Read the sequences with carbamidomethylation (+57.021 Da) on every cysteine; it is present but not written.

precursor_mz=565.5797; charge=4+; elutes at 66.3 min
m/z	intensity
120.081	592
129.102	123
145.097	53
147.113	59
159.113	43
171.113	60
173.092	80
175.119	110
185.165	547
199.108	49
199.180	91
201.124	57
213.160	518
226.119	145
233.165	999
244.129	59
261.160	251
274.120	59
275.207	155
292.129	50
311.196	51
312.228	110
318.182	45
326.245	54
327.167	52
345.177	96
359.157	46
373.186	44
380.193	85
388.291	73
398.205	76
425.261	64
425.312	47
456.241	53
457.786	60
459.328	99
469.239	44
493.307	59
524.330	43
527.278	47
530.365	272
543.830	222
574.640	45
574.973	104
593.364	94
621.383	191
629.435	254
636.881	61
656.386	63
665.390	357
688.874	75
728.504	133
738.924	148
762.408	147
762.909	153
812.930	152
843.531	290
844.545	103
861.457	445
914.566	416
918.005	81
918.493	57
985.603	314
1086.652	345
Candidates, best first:
#1 VLVIIPTFNERENLPVIHR [confident, 99%]
Modifications: none | Calculated monoisotopic mass: 2258.2899 Da | Precursor error: -0.1 ppm | Matched intensity: 34% | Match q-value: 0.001 | Protein match: Bifunctional apolipoprotein N-acyltransferase/polyprenol monophosphomannose synthase (ppm1, O53493) | Measured neutral mass: 2258.290 Da | Residues the ladder does not order: V1-L2, N9-L14, I17-H18
Marked peaks:
120.081	592	imm(F)
129.102	123	unassigned
145.097	53	unassigned
147.113	59	unassigned
159.113	43	unassigned
171.113	60	unassigned
173.092	80	unassigned
175.119	110	y1
185.165	547	a2
199.108	49	unassigned
199.180	91	unassigned
201.124	57	unassigned
213.160	518	b2
226.119	145	unassigned
233.165	999	unassigned
244.129	59	unassigned
261.160	251	unassigned
274.120	59	unassigned
275.207	155	unassigned
292.129	50	unassigned
311.196	51	y5++
312.228	110	b3
318.182	45	unassigned
326.245	54	LVI internal
327.167	52	unassigned
345.177	96	unassigned
359.157	46	unassigned
373.186	44	unassigned
380.193	85	unassigned
388.291	73	unassigned
398.205	76	unassigned
425.261	64	y3
425.312	47	b4
456.241	53	unassigned
457.786	60	unassigned
459.328	99	unassigned
469.239	44	unassigned
493.307	59	unassigned
524.330	43	y4
527.278	47	unassigned
530.365	272	unassigned
543.830	222	unassigned
574.640	45	y14+++
574.973	104	unassigned
593.364	94	unassigned
621.383	191	y5
629.435	254	unassigned
636.881	61	unassigned
656.386	63	unassigned
665.390	357	unassigned
688.874	75	y11++
728.504	133	unassigned
738.924	148	unassigned
762.408	147	y12++
762.909	153	y12++ 13C
812.930	152	y13++
843.531	290	unassigned
844.545	103	unassigned
861.457	445	y14++
914.566	416	unassigned
918.005	81	unassigned
918.493	57	unassigned
985.603	314	unassigned
1086.652	345	unassigned

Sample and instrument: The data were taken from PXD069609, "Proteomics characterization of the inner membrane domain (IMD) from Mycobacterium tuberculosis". The sample comes from Mycobacterium tuberculosis TBR27. Membrane fractions pelleted, SDS-PAGE short run, in-gel trypsin digestion; nanoLC on C18 column, 150 min gradient, Q Exactive DDA, HCD. Sample details: material: inner membrane domain fraction; medium: Middlebrook 7H9 with OADC. Proteolysis: trypsin. The instrument in this experiment was Q Exactive.